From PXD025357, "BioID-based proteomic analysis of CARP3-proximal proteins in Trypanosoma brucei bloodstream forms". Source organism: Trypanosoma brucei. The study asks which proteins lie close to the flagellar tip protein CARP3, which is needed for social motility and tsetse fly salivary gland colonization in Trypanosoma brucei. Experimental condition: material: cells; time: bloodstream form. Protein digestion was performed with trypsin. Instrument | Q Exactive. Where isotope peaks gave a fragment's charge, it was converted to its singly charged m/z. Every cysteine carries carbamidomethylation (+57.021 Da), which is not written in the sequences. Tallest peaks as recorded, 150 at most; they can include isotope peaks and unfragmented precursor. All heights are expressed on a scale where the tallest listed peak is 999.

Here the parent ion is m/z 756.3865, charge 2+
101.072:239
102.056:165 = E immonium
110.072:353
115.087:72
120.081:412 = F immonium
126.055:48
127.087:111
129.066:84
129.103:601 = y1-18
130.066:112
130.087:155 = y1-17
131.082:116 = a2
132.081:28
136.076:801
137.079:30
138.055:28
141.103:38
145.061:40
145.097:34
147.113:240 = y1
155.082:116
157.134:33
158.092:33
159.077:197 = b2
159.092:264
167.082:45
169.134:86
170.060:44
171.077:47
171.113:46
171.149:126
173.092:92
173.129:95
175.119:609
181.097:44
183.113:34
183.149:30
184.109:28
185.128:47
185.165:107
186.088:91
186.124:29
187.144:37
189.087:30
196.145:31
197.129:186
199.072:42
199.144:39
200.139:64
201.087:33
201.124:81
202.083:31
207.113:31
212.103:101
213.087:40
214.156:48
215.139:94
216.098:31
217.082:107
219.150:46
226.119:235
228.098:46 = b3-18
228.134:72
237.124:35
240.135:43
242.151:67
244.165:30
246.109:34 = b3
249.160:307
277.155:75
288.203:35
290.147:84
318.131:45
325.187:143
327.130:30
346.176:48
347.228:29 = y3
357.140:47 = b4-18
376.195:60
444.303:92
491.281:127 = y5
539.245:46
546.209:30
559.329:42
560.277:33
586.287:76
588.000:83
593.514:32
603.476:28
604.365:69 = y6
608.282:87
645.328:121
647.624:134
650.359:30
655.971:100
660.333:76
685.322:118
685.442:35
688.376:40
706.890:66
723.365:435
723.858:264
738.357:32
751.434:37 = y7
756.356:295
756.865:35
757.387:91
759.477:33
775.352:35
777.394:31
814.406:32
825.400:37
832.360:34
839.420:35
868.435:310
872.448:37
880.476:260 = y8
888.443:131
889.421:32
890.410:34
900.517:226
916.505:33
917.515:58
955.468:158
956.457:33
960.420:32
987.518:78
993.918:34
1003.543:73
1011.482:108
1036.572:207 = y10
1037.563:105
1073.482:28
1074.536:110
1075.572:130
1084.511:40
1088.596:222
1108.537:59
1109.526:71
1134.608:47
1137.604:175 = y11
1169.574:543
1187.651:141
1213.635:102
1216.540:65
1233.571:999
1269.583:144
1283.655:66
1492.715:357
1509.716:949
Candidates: {"SASETGVEFLGSTVK": 0.90}
Mods: none
Precursor mass error: +4.6 ppm
Explained intensity: 17%
Bond coverage: 10 of 14
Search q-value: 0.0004
Observed mass: 1510.758 Da
Residues whose order the peaks leave open: S1-A2, G6-V7, G11-S12, T13-V14